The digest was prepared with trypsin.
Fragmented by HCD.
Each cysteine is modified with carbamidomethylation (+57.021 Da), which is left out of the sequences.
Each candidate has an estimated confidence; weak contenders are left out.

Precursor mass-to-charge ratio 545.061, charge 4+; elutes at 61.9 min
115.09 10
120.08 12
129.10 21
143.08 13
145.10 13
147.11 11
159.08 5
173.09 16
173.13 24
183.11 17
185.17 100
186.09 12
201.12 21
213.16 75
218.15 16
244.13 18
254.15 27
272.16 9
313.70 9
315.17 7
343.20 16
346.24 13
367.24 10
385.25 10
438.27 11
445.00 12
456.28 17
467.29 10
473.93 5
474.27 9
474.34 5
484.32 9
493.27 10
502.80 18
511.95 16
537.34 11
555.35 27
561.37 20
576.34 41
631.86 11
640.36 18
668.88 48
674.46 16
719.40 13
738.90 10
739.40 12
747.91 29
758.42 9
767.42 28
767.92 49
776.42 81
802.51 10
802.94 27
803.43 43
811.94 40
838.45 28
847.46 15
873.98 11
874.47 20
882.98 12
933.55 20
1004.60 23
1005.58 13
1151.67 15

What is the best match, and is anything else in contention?
VLVTAAAGGTGQFAMQLSKKAK
Confidence: 0.99

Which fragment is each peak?
147.11 y(1)
218.15 y(2)
346.24 y(3)
474.34 y(4)
561.37 y(5)
674.46 y(6)
802.51 y(7)
933.55 y(8)
467.29 y(8)++
1004.60 y(9)
502.80 y(9)++
1151.67 y(10)
576.34 y(10)++
640.36 y(11)++
668.88 y(12)++
719.40 y(13)++
747.91 y(14)++
776.42 y(15)++
811.94 y(16)++
847.46 y(17)++
882.98 y(18)++
213.16 b(2)
484.32 b(5)
555.35 b(6)
129.10 y(1)-H2O
201.12 y(2)-NH3
631.86 y(11)-NH3++
738.90 y(14)-H2O++
739.40 y(14)-NH3++
767.42 y(15)-H2O++
767.92 y(15)-NH3++
802.94 y(16)-H2O++
803.43 y(16)-NH3++
838.45 y(17)-H2O++
873.98 y(18)-H2O++
874.47 y(18)-NH3++
537.34 b(6)-H2O
185.17 a(2)
115.09 int AA-CO
143.08 int AA
145.10 int TA-CO
159.08 int GT
173.09 int TA
186.09 int GQ
244.13 int TAA
254.15 int VTA-H2O
272.16 int VTA
315.17 int TAAA
343.20 int VTAA
385.25 int LVTA
120.08 F immonium

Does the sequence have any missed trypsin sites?
n = 2; after K19 and K20.

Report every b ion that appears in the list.
b2, b5 and b6.

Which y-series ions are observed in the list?
y1, y2, y3, y4, y5, y6, y7, y8, y9, y10, y11, y12, y13, y14, y15, y16, y17 and y18.

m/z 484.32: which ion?
The peak at m/z 484.32 comes from b(5), that is, the first 5 residues (VLVTA), charge 1+.